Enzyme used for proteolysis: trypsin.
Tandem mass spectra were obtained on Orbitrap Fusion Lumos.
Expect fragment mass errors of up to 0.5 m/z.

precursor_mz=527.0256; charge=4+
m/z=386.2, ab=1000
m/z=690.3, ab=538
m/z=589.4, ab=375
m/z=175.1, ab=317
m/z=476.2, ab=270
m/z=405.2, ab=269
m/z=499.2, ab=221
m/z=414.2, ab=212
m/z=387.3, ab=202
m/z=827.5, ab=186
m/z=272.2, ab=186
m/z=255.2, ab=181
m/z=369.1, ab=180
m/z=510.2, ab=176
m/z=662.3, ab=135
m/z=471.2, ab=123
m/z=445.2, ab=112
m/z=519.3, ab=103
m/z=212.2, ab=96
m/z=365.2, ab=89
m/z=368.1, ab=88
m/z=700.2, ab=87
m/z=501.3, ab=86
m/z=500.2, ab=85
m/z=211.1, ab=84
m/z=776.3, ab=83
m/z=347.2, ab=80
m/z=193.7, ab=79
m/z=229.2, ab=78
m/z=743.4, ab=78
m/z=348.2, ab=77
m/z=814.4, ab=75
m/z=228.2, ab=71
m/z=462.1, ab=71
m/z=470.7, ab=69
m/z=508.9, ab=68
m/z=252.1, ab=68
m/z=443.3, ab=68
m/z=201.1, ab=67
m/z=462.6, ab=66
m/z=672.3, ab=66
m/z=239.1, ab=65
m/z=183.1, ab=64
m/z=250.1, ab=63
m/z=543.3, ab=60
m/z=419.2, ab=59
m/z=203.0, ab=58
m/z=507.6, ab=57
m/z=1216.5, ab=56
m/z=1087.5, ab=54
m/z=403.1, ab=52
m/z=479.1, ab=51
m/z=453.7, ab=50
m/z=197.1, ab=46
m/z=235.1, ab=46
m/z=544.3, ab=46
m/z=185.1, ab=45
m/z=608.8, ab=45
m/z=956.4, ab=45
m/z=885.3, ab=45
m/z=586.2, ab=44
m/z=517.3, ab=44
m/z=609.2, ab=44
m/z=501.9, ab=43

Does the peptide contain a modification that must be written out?
None.

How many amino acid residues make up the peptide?
The peptide is 18 residues long.

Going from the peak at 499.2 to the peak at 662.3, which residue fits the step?
A gap of 163.1 fits tyrosine (Y), residue mass 163.1.

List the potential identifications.
1. TREKVEAAMAELNYIPNR - firm, 99%

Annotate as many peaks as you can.
175.1	y1
193.7	y3²⁺
250.1	y4²⁺
272.2	y2-NH3
368.1	y3-H2O
369.1	b3-H2O or y3-NH3
386.2	y3
443.3	b8²⁺
445.2	y7²⁺
499.2	y4
500.2	y4 13C
508.9	b9²⁺
510.2	y8²⁺
608.8	b11²⁺
662.3	y5
743.4	b6
776.3	y6
814.4	b7
885.3	b8
1087.5	b10
1216.5	b11

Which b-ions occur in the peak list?
b6, b7, b8, b9, b10 and b11.

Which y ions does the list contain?
y1, y3, y4, y5, y6, y7 and y8.

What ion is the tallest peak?
The peak at m/z 386.2 is the ion y3, which here means the last 3 residues (PNR), charge 1+.